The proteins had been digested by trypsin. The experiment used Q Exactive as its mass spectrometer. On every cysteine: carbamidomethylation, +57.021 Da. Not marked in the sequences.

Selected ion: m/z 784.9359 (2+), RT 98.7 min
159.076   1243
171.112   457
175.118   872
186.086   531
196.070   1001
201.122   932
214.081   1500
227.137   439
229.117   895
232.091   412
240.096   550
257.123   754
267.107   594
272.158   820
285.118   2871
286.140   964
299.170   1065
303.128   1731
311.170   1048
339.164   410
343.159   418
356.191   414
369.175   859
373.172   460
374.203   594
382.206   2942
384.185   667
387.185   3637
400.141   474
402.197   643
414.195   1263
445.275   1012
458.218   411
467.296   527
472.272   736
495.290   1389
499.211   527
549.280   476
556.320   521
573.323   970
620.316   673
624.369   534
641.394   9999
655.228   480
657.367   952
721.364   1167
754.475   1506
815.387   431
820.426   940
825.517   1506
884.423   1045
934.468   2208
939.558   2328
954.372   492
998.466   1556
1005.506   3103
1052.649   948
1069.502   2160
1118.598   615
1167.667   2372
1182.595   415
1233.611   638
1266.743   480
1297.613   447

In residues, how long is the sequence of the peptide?
The peptide has 16 residues.

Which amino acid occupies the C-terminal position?
Lysine, i.e. K.

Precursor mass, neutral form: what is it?
Mass (neutral) 1567.857 Da, computed as (m/z − 1.00728) × 2.

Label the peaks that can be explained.
445.275 = y4, 641.394 = y6, 754.475 = y7, 825.517 = y8, 939.558 = y9, 1052.649 = y10, 1167.667 = y11, 1266.743 = y12, 232.091 = b3, 303.128 = b4, 402.197 = b5, 815.387 = b9, 624.369 = y6-NH3, 214.081 = b3-H2O, 285.118 = b4-H2O, 384.185 = b5-H2O, 499.211 = b6-H2O, 374.203 = a5, 286.140 = int. AVD, 299.170 = int. LNA, 311.170 = int. PVN, 343.159 = int. DLN, 373.172 = int. SAVD, 382.206 = int. PVNA, 414.195 = int. DLNA, 495.290 = int. PVNAI

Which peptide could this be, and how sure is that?
GSSAVDLNAIPVNAIK
Assignment confidence: 0.99
Probable co-eluting peptide: TGLDIANYTANIM[+15.9949]R (2+, m/z 784.89): 159.076 = b2, 175.118 = y1, 272.158 = b3, 387.185 = b4, 549.280 = y4, 620.316 = y5, 721.364 = y6, 884.423 = y7, 998.466 = y8, 1069.502 = y9, 1182.595 = y10, 1297.613 = y11